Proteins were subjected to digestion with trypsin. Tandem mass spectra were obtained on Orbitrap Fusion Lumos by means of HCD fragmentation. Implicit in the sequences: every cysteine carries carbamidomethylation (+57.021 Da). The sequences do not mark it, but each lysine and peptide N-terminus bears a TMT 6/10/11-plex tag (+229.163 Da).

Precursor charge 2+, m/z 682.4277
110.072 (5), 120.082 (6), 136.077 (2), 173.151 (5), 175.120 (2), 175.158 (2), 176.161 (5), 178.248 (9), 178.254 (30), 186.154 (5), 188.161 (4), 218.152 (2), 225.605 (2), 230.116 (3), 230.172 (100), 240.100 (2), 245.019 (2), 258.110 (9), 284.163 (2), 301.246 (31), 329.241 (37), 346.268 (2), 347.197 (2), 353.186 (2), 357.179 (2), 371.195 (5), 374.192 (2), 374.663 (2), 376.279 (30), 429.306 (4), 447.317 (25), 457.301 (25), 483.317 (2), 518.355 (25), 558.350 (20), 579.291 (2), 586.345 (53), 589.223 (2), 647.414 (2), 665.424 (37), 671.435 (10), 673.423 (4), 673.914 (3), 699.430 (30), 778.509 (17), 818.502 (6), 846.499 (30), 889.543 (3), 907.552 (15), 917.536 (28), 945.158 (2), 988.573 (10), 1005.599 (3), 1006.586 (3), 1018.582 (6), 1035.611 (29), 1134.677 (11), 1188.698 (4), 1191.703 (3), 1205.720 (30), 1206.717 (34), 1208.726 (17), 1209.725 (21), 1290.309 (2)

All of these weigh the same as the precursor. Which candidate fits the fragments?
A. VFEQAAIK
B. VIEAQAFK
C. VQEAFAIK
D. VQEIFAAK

Option: D; peptide: VQEIFAAK.

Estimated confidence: 99%
Fragment matches:
| m/z | ion |
|---|---|
| 376.279 | y1 |
| 447.317 | y2 |
| 518.355 | y3 |
| 665.424 | y4 |
| 778.509 | y5 |
| 907.552 | y6 |
| 1035.611 | y7 |
| 329.241 | b1 |
| 457.301 | b2 |
| 586.345 | b3 |
| 699.430 | b4 |
| 846.499 | b5 |
| 917.536 | b6 |
| 988.573 | b7 |
| 647.414 | y4-H2O |
| 889.543 | y6-H2O |
| 1018.582 | y7-NH3 |
| 301.246 | a1 |
| 429.306 | a2 |
| 558.350 | a3 |
| 671.435 | a4 |
| 818.502 | a5 |
| 673.423 | prec-H2O^2+ |
| 673.914 | prec-NH3^2+ |
| 230.116 | int QE-CO |
| 240.100 | int QE-H2O |
| 258.110 | int QE |
| 353.186 | int QEI-H2O |
| 371.195 | int QEI |
| 120.082 | imm(F) |
| 230.172 | intact tag |